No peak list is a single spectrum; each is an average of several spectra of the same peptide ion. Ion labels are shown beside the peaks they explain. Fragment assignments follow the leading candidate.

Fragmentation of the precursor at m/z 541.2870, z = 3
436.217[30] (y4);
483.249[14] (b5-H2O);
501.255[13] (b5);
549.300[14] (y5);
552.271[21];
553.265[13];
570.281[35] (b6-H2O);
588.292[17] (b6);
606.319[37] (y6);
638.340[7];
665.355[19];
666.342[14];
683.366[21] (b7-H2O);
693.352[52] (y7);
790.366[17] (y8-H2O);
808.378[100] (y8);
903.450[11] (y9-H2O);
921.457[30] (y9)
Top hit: ATNTLSIIDSGIGMTK, confident
Formula: C68H120N18O25S

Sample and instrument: organism=Zea mays. Method used for fragmentation: CID.